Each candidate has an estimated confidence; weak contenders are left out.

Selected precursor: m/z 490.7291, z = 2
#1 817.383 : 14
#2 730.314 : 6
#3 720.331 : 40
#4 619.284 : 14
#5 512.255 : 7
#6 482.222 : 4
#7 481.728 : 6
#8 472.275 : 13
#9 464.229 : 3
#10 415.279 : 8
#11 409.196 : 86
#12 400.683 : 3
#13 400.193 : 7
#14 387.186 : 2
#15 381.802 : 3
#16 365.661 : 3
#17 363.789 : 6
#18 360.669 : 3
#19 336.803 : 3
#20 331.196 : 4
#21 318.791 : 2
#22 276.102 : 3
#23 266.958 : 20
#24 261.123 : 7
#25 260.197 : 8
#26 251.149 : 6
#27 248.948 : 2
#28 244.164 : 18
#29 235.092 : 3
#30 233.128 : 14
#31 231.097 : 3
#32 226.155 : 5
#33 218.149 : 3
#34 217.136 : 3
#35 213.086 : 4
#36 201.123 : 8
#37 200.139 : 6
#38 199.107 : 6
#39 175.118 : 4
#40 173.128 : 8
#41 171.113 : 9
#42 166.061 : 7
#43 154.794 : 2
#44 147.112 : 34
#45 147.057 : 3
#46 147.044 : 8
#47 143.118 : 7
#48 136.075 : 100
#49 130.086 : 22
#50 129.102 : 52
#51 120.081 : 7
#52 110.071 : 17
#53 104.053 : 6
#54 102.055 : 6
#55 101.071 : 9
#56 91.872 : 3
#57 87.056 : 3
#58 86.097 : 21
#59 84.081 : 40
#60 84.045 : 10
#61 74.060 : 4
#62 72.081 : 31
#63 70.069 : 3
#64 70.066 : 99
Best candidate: YPTC(pam)NSPK
Confidence: 0.99
Formula: C42H65N11O14S
Theoretical neutral mass: 979.4433 Da
Error: +0.3 ppm
Share of listed intensity explained: 67%
Bonds covered: 6 of 7
Protein: Receptor-type tyrosine-protein phosphatase zeta (PTPRZ1, P23471)
Residues: 53-60
Stretches of unproven order: C4-N5
Peak labels: 70.07 = Imm-P; 74.06 = Imm-T; 84.08 = Imm-K-NH3; 87.06 = Imm-N; 129.10 = y1-H2O; 130.09 = y1-NH3; 136.08 = Imm-Y; 147.11 = y1; 171.11 = PT-CO internal; 199.11 = PT internal; 226.16 = y2-H2O; 233.13 = a2; 244.16 = y2; 261.12 = b2; 276.10 = TC(pam) internal; 331.20 = y3; 360.67 = y6++; 400.19 = y7-H2O++; 400.68 = y7-NH3++; 409.20 = y7++; 619.28 = y5; 720.33 = y6; 817.38 = y7

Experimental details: Taxonomy: Homo sapiens. Sample conditions: material: brain tissue, Brodmann area 39; extract: sarkosyl-insoluble fraction; clinical group: progressive supranuclear palsy. Proteolysis was carried out with trypsin. MS instrument: Q Exactive HF | fragmentation: HCD.